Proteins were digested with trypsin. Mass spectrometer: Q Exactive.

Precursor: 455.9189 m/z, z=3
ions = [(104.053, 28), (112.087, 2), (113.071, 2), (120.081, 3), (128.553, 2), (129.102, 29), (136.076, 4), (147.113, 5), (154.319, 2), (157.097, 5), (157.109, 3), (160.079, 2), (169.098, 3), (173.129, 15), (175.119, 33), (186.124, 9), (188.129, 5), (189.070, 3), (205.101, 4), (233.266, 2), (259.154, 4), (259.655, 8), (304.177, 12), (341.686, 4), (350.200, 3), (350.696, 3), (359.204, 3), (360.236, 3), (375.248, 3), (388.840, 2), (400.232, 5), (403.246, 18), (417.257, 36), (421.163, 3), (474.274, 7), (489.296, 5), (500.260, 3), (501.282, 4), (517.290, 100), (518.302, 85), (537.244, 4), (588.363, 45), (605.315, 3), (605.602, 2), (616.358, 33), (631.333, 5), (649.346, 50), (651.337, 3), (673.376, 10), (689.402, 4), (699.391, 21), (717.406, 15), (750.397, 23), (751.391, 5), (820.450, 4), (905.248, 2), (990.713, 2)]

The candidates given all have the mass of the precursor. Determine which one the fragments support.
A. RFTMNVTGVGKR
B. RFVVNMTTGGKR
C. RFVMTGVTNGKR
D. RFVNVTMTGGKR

Which one? D, RFVNVTMTGGKR.

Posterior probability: 0.99
Assignments:
  104.053 immonium M
  112.087 immonium R-NH3
  120.081 immonium F
  157.109 y1-H2O
  175.119 y1
  186.124 internal GK
  259.655 y5(2+)
  304.177 b2
  350.200 b6-H2O(2+)
  350.696 b6-NH3(2+)
  359.204 b6(2+)
  360.236 y3
  375.248 a3
  400.232 y4-NH3
  403.246 b3
  417.257 y4
  489.296 a4
  500.260 b4-NH3
  501.282 y5-NH3
  517.290 b4
  518.302 y5
  588.363 a5
  616.358 b5
  631.333 y6-H2O
  649.346 y6
  699.391 b6-H2O
  717.406 b6
  750.397 y7